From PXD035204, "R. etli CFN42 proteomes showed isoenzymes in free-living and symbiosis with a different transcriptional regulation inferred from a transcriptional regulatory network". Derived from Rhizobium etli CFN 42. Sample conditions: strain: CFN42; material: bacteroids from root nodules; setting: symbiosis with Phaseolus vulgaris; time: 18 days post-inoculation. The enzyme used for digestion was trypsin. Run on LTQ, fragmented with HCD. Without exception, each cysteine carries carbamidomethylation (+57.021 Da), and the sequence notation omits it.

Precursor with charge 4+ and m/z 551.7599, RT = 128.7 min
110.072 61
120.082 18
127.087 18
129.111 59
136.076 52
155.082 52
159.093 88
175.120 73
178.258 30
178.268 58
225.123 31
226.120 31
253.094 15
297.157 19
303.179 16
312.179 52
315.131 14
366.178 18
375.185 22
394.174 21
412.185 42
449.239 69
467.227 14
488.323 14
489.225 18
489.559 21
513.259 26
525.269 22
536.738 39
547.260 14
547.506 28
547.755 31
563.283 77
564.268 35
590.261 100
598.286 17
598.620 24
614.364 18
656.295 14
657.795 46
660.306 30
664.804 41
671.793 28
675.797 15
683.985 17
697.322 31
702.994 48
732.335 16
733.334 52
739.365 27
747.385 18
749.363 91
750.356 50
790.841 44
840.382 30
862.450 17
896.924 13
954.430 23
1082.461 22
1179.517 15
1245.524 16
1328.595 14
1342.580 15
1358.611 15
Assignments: 175.120 = y1 +R, 312.179 = y2 +H, 449.239 = y3 +H, 225.123 = y3++, 563.283 = y4 +N, 749.363 = y5 +W, 375.185 = y5++, 862.450 = y6 +L, 513.259 = y7++ +Y, 1328.595 = y10 +GMD, 664.804 = y10++, 733.334 = y11++ +H, 489.225 = y11+++, 790.841 = y12++ +D, 840.382 = y13++ +V, 896.924 = y14++ +L, 598.286 = y14+++, 954.430 = y15++ +D, 660.306 = y16+++ +A, 683.985 = y17+++ +A, 702.994 = y18+++ +G, 155.082 = b2 +PG, 226.120 = b3 +A, 297.157 = b4 +A, 412.185 = b5 +D, 525.269 = b6 +L, 739.365 = b8 +VD, 467.227 = b10++ +HG, 1179.517 = b12 +MD, 590.261 = b12++, 1342.580 = b13 +Y, 671.793 = b13++, 732.335 = y5-NH3, 656.295 = y10-NH3++, 394.174 = b5-H2O, 127.087 = a2, 547.260 = precursor-H2O++++, 547.506 = precursor-NH3++++, 253.094 = internal DH, 315.131 = internal GAAD, 110.072 = imm. H, 136.076 = imm. Y, 159.093 = imm. W, 489.559 = y11+++ iso1, 547.755 = precursor-NH3++++ iso1, 598.620 = y14+++ iso1
Shortlist:
#1 PGAADLVDHGMDYLWNHHR (near certain, 99%)
Molecular formula: C97H138N30O28S | Calculated mass: 2203.0018 Da | Error: +4.0 ppm | Intensity explained: 75% | Bond coverage: 17 of 18 | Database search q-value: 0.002 | Protein: Hypothetical conserved protein (RHE_CH02902, Q2K666) | Taxon: Rhizobium etli | Order taken from the database: M11-D12